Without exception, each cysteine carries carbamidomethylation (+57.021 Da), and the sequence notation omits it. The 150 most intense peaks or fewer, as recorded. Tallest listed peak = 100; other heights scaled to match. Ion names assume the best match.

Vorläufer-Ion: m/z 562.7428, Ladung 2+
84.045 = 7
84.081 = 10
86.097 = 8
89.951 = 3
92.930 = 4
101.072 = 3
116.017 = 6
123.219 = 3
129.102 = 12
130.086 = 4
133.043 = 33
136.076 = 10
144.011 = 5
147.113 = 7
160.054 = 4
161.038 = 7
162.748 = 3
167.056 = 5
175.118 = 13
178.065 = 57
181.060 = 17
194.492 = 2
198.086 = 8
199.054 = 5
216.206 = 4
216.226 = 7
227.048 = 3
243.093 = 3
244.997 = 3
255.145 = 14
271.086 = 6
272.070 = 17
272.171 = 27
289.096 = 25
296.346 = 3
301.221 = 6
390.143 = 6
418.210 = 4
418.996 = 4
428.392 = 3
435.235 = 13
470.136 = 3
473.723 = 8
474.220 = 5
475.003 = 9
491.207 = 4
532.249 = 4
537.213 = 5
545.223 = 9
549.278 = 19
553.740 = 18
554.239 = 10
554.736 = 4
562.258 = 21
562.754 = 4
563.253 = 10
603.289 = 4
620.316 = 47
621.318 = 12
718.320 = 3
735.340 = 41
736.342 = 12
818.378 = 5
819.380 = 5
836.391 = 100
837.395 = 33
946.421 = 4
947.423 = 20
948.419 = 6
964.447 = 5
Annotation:
m/z 84.045: imm. Q-NH3
m/z 101.072: imm. Q
m/z 133.043: a1+
m/z 136.076: imm. Y
m/z 175.118: y1+
m/z 255.145: y2-NH3+
m/z 271.086: b2-H2O+
m/z 272.070: b2-NH3+
m/z 272.171: y2+
m/z 289.096: b2+
m/z 390.143: b3+
m/z 418.210: y3-NH3+
m/z 435.235: y3+
m/z 473.723: y8-H2O++
m/z 474.220: y8-H2O++ isotope
m/z 532.249: y4-NH3+
m/z 549.278: y4+
m/z 553.740: precursor-H2O++
m/z 554.239: precursor-H2O++ isotope
m/z 554.736: precursor-H2O++ 2nd isotope
m/z 603.289: y5-NH3+
m/z 620.316: y5+
m/z 621.318: y5+ isotope
m/z 718.320: y6-NH3+
m/z 735.340: y6+
m/z 736.342: y6+ isotope
m/z 818.378: y7-H2O+
m/z 819.380: y7-H2O+ isotope
m/z 836.391: y7+
m/z 837.395: y7+ isotope
m/z 947.423: y8-NH3+
m/z 948.419: y8-NH3+ isotope
m/z 964.447: y8+
Peptide: CQTDANYPR [99%]
PTMs: only the fixed ones
Elemental formula: C45H69N15O17S
Theoretical neutral mass: 1123.4717 Da
Error: -0.5 ppm
Explained intensity: 66%
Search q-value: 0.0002
Source protein: Immunogenic 75 kDa protein PG4 (PBR_1619, D8DVL3)
Order taken from the database: none

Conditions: The sample was obtained from Segatella baroniae B14. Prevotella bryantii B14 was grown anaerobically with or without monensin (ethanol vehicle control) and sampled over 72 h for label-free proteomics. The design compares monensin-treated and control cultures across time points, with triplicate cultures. enzyme=trypsin. MS instrument: Q Exactive HF | fragmentation: HCD.